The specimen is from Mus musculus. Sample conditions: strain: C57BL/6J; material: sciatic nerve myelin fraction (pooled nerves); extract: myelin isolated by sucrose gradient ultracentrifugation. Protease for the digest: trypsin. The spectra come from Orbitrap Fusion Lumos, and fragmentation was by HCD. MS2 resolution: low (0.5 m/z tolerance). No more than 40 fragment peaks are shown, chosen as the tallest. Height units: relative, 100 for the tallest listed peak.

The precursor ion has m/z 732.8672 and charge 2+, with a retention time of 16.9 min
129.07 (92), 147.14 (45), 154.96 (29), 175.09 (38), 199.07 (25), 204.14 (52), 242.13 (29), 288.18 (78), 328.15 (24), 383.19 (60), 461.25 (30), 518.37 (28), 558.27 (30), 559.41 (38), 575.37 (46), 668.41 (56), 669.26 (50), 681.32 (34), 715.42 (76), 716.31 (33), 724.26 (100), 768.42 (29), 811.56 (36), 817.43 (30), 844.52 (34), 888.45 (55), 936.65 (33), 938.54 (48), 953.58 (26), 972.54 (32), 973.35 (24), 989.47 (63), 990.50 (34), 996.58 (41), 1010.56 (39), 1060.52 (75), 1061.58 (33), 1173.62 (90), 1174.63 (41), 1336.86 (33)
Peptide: KYLATASTMDHAR
Match probability: 0.99
Chemical formula: C62H101N19O20S; Calculated monoisotopic mass: 1463.7191 Da; Precursor error: +0.5 ppm; Explained intensity: 37%; Backbone bonds with an ion: 7 of 12; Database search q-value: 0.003; Taxon: Mus musculus; Termini: one end was not made by the enzyme
Fragment matches:
724.26: prec-H2O++
1173.62: y11
1060.52: y10
989.47: y9
383.19: y3
888.45: y8
1174.63: y11 isotope
175.09: y1
559.41: b5-H2O
990.50: y9 isotope
1061.58: y10 isotope
817.43: y7